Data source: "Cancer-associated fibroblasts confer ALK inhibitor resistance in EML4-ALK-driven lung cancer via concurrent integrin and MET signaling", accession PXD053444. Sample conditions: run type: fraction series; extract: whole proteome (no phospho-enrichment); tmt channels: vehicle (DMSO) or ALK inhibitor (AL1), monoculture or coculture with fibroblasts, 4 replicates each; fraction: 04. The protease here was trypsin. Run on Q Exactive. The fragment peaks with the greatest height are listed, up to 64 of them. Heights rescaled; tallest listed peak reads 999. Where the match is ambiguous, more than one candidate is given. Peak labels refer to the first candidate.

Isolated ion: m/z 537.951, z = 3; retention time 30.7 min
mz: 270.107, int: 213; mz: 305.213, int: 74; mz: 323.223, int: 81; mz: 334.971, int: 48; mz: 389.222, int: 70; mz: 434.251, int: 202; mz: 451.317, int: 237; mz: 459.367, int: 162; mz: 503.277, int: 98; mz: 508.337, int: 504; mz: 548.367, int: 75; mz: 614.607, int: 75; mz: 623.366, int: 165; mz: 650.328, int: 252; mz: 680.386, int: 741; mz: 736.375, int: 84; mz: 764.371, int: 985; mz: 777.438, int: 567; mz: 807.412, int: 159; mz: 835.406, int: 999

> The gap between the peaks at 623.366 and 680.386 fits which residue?
Peak-to-peak difference 57.020; matches glycine (G), residue mass 57.021.

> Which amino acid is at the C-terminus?
That is lysine (K).

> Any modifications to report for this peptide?
Reportable modification: yes; a TMTpro tag on the N-terminus and a TMTpro tag on K10.

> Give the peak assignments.
451.317 is y1+ +K[TMTpro] | 508.337 is y2+ +G | 623.366 is y3+ +D | 680.386 is y4+ +G | 777.438 is y5+ +P | 389.222 is y5++ | 434.251 is b1+ +[TMTpro]-E | 650.328 is b3+ +SE | 764.371 is b4+ +N | 835.406 is b5+ +A | 503.277 is b2-H2O+ | 736.375 is a4+ | 807.412 is a5+ | 270.107 is int PGD | 305.213 is whole tag

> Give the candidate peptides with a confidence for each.
[TMTpro]-ESENAPGDGK[TMTpro] [high]

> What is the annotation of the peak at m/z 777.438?
That peak, m/z 777.438, is y5+: the last 5 residues (PGDGK), charge 1+.

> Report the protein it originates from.
E3 ubiquitin-protein ligase RBBP6 (RBBP6, Q7Z6E9), residues 920 to 929.

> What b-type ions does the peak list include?
b1, b3, b4 and b5.

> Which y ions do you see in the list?
y1, y2, y3, y4 and y5.